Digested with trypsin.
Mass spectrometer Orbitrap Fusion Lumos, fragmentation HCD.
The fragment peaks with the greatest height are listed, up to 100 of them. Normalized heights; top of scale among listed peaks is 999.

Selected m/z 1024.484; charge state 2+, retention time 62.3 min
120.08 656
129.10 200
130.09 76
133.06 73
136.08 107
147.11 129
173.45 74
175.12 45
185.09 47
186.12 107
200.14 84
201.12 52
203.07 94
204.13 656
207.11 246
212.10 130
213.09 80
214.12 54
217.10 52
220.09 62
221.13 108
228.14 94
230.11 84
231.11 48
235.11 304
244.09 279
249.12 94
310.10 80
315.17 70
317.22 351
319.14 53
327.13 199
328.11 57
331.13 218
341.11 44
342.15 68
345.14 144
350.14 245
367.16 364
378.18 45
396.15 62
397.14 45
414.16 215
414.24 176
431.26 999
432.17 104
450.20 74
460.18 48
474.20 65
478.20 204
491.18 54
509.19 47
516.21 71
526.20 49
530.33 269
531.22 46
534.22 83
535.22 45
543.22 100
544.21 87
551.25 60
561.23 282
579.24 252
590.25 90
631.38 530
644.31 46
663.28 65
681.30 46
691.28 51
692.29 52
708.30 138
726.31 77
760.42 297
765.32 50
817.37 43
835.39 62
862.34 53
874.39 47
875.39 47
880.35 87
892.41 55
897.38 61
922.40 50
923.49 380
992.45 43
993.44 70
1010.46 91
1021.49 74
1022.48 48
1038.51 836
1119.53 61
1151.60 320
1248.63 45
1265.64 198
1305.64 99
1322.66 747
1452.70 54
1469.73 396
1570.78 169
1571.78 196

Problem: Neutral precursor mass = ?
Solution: Taking the proton mass 1.00728 off the m/z and then multiplying by 2 gives 2046.953 Da.

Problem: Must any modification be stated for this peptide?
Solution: No.

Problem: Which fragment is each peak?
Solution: 120.08 [immonium F]; 129.10 [y1-H2O]; 130.09 [y1-NH3]; 136.08 [immonium Y]; 147.11 [y1]; 186.12 [y2-H2O]; 200.14 [int. NI-CO]; 201.12 [int. TV]; 203.07 [int. SD]; 204.13 [y2]; 207.11 [a2]; 212.10 [int. QT-H2O]; 214.12 [int. VN]; 217.10 [b2-H2O]; 221.13 [int. TF-CO]; 228.14 [int. NI]; 230.11 [int. QT]; 231.11 [int. TF-H2O]; 235.11 [b2]; 244.09 [int. DQ]; 249.12 [int. TF]; 315.17 [int. TVN]; 317.22 [y3]; 319.14 [int. FGN]; 327.13 [int. DQT-H2O]; 331.13 [int. SDQ]; 345.14 [int. DQT]; 350.14 [b3]; 414.24 [y4-NH3]; 431.26 [y4]; 432.17 [int. SDQT]; 450.20 [a4]; 460.18 [b4-H2O]; 478.20 [b4]; 509.19 [int. DYET]; 530.33 [y5]; 551.25 [a5]; 561.23 [b5-H2O]; 579.24 [b5]; 631.38 [y6]; 708.30 [b6-H2O]; 726.31 [b6]; 760.42 [y7]; 765.32 [b7-H2O]; 880.35 [b8-NH3]; 897.38 [b8]; 923.49 [y8]; 992.45 [b9-H2O]; 993.44 [b9-NH3]; 1010.46 [b9]; 1021.49 [y9-NH3]; 1038.51 [y9]; 1151.60 [y10]; 1265.64 [y11]; 1305.64 [y12-NH3]; 1322.66 [y12]; 1452.70 [y13-NH3]; 1469.73 [y13]; 1570.78 [y14]; 1571.78 [y14 M+1]

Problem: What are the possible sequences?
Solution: FSDQTFGNIDYETVNLGK (prob. 0.99)

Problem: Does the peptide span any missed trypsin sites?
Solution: Count: 0.

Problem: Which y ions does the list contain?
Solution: y1, y2, y3, y4, y5, y6, y7, y8, y9, y10, y11, y12, y13 and y14.